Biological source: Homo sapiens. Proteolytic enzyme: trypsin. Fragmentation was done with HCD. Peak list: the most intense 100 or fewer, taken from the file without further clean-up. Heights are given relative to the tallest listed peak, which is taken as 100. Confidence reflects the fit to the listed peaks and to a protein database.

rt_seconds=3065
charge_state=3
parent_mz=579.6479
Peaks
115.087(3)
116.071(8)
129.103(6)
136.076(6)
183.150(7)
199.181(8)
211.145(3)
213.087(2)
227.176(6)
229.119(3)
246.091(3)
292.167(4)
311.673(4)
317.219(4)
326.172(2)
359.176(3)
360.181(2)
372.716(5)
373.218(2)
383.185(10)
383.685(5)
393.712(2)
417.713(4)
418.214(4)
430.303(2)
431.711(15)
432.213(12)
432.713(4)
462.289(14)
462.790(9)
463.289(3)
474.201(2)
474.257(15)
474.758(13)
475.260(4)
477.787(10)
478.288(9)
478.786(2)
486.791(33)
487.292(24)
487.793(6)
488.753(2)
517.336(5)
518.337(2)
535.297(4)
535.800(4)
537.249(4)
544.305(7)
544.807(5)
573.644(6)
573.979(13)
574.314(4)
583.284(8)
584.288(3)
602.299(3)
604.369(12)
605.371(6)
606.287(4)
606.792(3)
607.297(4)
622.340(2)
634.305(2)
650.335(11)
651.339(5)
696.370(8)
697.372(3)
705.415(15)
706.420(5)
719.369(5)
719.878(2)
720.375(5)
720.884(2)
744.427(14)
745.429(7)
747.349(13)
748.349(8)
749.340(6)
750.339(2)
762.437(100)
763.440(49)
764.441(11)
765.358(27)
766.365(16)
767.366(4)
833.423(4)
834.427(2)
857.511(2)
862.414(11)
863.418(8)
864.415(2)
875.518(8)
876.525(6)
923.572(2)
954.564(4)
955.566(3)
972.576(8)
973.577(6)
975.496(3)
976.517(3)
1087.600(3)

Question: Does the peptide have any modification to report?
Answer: No, nothing to report.

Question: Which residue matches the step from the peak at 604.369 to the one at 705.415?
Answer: The gap amounts to 101.046; the matching residue is threonine (T) at residue mass 101.048.

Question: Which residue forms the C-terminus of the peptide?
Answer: Residue: lysine (K).

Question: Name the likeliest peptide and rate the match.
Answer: YKNMIDPLGTSSLGLK [confident]

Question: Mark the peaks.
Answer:
129.103,y1-H2O
136.076,imm. Y
183.150,int. PL-CO
211.145,int. PL
213.087,int. DP
229.119,int. ID
246.091,int. NM
292.167,b2
317.219,y3
326.172,int. IDP
359.176,int. NMI
372.716,y8-H2O++
373.218,y8-H2O++ isotope
383.185,b6++
383.685,b6++ isotope
430.303,y4
431.711,b7++
432.213,b7++ isotope
432.713,b7++ 2nd isotope
474.201,int. NMID
477.787,y10-H2O++
478.288,y10-H2O++ isotope
478.786,y10-H2O++ 2nd isotope
486.791,y10++
487.292,y10++ isotope
487.793,y10++ 2nd isotope
517.336,y5
518.337,y5 isotope
535.297,y11-H2O++
535.800,y11-H2O++ isotope
537.249,b4
544.305,y11++
544.807,y11++ isotope
573.644,precursor-H2O+++
604.369,y6
605.371,y6 isotope
622.340,a5
650.335,b5
651.339,b5 isotope
705.415,y7
706.420,y7 isotope
744.427,y8-H2O
745.429,y8-H2O isotope
747.349,b6-H2O
748.349,b6-H2O isotope
762.437,y8
763.440,y8 isotope
764.441,y8 2nd isotope
765.358,b6
766.365,b6 isotope
767.366,b6 2nd isotope
857.511,y9-H2O
862.414,b7
863.418,b7 isotope
864.415,b7 2nd isotope
875.518,y9
876.525,y9 isotope
954.564,y10-H2O
955.566,y10-H2O isotope
972.576,y10
973.577,y10 isotope
975.496,b8
1087.600,y11

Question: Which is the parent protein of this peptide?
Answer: Sodium- and chloride-dependent glycine transporter 2 (SLC6A5, Q9Y345), residues 770 to 785.

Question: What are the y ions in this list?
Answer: y3, y4, y5, y6, y7, y8, y9, y10 and y11.

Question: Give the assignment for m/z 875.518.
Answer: The peak at m/z 875.518 is assigned to y9, which represents the last 9 residues (LGTSSLGLK), charge 1+.

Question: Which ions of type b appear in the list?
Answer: b2, b4, b5, b6, b7 and b8.